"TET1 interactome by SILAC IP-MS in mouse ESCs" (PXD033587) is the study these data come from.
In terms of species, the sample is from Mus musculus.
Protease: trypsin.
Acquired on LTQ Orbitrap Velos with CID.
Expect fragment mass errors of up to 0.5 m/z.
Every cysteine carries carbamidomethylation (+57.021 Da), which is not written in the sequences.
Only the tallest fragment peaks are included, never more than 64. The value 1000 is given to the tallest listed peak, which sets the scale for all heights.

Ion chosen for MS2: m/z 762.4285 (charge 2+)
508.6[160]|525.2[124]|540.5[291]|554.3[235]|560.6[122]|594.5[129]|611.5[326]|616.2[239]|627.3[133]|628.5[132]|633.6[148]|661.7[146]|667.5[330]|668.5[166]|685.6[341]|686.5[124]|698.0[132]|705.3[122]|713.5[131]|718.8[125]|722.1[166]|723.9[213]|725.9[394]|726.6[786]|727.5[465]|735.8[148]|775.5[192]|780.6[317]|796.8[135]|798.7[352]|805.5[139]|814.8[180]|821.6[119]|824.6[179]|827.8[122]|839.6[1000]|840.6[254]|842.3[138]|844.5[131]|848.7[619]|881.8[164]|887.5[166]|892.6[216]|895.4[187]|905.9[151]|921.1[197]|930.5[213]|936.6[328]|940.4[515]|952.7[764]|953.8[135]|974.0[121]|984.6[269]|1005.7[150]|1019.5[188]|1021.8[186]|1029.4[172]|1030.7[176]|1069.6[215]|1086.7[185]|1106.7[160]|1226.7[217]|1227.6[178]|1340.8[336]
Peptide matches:
#1 SLEELLLDANQLR(+10.01) | 99%
Mods: a heavy SILAC label on R13; Precursor error: +12.7 ppm; Explained intensity: 40%; Cleavages seen: 6 of 12; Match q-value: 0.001; Neutral mass: 1522.842 Da
Peak identities: 540.5: y4, 594.5: y5-17, 611.5: y5, 685.6: b6, 686.5: b6+i, 726.6: y6, 727.5: y6+i, 780.6: b7-18, 798.7: b7, 821.6: y7-18, 839.6: y7, 840.6: y7+i, 952.7: y8, 953.8: y8+i, 984.6: b9, 1226.7: b11, 1227.6: b11+i